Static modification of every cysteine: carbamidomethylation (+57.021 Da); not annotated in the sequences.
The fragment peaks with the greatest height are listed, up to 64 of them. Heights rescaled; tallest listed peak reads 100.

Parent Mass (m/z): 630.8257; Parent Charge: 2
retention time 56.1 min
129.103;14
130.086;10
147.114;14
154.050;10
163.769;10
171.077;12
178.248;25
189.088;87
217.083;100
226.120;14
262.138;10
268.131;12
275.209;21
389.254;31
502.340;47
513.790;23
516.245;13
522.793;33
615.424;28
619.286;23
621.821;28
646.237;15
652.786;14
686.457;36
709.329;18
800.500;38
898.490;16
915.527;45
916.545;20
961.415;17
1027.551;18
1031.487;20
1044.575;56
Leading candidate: SEEDNAILNKK 99%
Modifications: none; Chemical formula: C52H89N15O21; Theoretical neutral mass: 1259.6357 Da; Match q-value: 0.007; Protein: Small ribosomal subunit protein eS8 (rps-8, P48156); Organism: Caenorhabditis elegans; Observed mass: 1259.637 Da; Peptide ends: one end was not made by the enzyme; Order not shown by the fragments: S1-E2
Fragment annotation: y1 at 147.114, y2 at 275.209, y3 at 389.254, y4 at 502.340, y5 at 615.424, y6 at 686.457, y7 at 800.500, y8 at 915.527, y9 at 1044.575, y9++ at 522.793, b2 at 217.083, b6 at 646.237, y1-H2O at 129.103, y1-NH3 at 130.086, y8-NH3 at 898.490, y9-NH3 at 1027.551, y9-H2O++ at 513.790, a2 at 189.088, precursor-H2O++ at 621.821

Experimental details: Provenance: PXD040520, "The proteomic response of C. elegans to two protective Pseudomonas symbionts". Taxonomy: Caenorhabditis elegans. Experimental condition: material: whole body; genotype: wild type; treatment: Pseudomonas lurida MYb11; time: 12 h post L4 (young adult); medium: peptone-free medium plates. The proteins underwent trypsin digestion. Fragmentation by HCD; spectra measured on Orbitrap Fusion Lumos.